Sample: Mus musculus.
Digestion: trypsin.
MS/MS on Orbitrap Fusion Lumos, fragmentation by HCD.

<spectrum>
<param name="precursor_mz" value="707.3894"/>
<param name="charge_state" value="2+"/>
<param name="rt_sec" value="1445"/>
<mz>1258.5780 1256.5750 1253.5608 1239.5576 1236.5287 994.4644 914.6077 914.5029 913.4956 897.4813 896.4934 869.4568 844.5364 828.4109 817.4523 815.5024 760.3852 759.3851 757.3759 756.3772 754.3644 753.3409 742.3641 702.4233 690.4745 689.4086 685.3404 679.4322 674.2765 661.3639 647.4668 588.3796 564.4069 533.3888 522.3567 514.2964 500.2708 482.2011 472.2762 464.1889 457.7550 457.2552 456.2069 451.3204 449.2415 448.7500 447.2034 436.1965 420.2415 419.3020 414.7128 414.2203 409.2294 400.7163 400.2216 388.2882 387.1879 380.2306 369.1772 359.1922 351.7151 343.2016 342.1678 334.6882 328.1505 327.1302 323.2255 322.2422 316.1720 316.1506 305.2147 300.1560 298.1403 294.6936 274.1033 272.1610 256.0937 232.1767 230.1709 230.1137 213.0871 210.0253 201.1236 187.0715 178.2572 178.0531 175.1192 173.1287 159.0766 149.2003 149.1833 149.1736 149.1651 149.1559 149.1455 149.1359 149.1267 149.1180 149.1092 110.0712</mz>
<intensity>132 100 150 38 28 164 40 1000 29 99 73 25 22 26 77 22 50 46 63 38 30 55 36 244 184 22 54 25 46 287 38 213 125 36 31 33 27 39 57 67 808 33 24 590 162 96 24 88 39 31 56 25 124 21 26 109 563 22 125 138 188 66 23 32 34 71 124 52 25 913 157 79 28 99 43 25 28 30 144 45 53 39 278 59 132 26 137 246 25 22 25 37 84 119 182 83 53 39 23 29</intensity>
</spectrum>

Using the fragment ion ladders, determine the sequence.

The precursor ion at m/z 707.3894 carries charge 2+, so its neutral mass is 1412.764 Da.

y series from the C-terminal end, starting value H2O + H+ (19.018):
y1 451.3204: +432.3026 = K(+304.21)
y2 588.3796: +137.0592 = H
y3 702.4233: +114.0437 = N
y4 817.4523: +115.0290 = D
y5 914.5029: +97.0506 = P
Interval from the last y ion to the full peptide (MH+): 499.27 = a gap that this step does not resolve

The b-ion series, read from the N-terminus, with a start of 1.007 (one proton):
b2 201.1236: +200.1163 = a gap that may be L/I + S, or T + V (this step gives no order)
b3 316.1506: +115.0270 = D
b4 387.1879: +71.0373 = A
b5 500.2708: +113.0829 = L/I

Partial sequence: {200.1163}DALPDNHK(tmtpro). L = Leu or Ile.

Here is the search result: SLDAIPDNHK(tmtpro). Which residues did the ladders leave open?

The gap of 200.1163 is SL, calculated 200.116.
Its calculated mass is 1412.758 Da, and the precursor gives 1412.764.

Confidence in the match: almost certain, 99%
Peak assignments: H immonium at 110.07; internal DA-CO at 159.08; a2 at 173.13; internal DA at 187.07; b2 at 201.12; internal PD at 213.09; b3-H2O at 298.14; internal LDA at 300.16; intact tag at 305.21; b3 at 316.15; internal PDN at 327.13; a4 at 359.19; b4-H2O at 369.18; b4 at 387.19; y5-H2O²⁺ at 448.75; y5-NH3²⁺ at 449.24; y1 at 451.32; y5²⁺ at 457.76; internal PDNH at 464.19; a5 at 472.28; b5 at 500.27; y6²⁺ at 514.30; y2 at 588.38; y3 at 702.42; y4 at 817.45; y5-H2O at 896.49; y5-NH3 at 897.48; y5 at 914.50